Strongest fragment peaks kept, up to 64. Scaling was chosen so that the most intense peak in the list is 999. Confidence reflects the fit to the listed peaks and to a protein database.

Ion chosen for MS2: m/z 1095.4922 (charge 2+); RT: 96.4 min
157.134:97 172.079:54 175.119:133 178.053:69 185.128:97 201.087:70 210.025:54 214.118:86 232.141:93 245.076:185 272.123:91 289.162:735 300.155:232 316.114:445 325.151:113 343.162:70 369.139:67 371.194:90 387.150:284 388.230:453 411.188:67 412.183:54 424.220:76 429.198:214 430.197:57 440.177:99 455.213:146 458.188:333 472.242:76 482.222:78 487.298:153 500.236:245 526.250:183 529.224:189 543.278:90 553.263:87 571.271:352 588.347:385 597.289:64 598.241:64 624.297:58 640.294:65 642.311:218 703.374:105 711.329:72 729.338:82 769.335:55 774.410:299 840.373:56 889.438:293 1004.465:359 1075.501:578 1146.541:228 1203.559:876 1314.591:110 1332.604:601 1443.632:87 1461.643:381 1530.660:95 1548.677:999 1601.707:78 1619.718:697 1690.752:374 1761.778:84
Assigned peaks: 1548.677 = y16 | 1203.559 = y13 | 289.162 = y3 | 1619.718 = y17 | 1332.604 = y14 | 1075.501 = y11 | 388.230 = y4 | 316.114 = internal DEA | 588.347 = y6 | 1461.643 = y15 | 1690.752 = y18 | 1004.465 = y10 | 571.271 = b6 | 774.410 = y8 | 889.438 = y9 | 387.150 = internal DEAA | 500.236 = b5 | 300.155 = b3 | 1146.541 = y12 | 642.311 = b7 | 429.198 = b4 | 245.076 = internal DE | 487.298 = y5 | 175.119 = y1 | 1314.591 = y14-H2O | 703.374 = y7 | 157.134 = a2 | 185.128 = b2 | 1530.660 = y16-H2O | 232.141 = y2 | 272.123 = internal EAA | 543.278 = a6 | 1443.632 = y15-H2O | 553.263 = b6-H2O | 214.118 = internal AAA | 1761.778 = y19 | 729.338 = b8 | 482.222 = b5-H2O | 1601.707 = y17-H2O | 472.242 = a5 | 711.329 = b8-H2O | 201.087 = internal EA | 343.162 = internal EAAA | 411.188 = b4-H2O | 624.297 = b7-H2O | 840.373 = b9-H2O
Top hit: ALDEAAASEEGAADDADTVVGGR
Certainty: firm, 99%
Precursor error: -1.0 ppm | Explained intensity: 86% | From protein: Metallo-beta-lactamase family protein-like protein (LtaPh_2308000, A0A640KI35) | Location: 212-234 | Taxon: Leishmania tarentolae | Order not fixed by the main ion series: A1-L2

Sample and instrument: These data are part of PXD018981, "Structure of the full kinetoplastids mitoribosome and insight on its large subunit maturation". Organisms in this study: Leishmania tarentolae and Trypanosoma cruzi cruzi. Peptides were produced with trypsin as the protease. Recorded with HCD fragmentation (instrument: Q Exactive).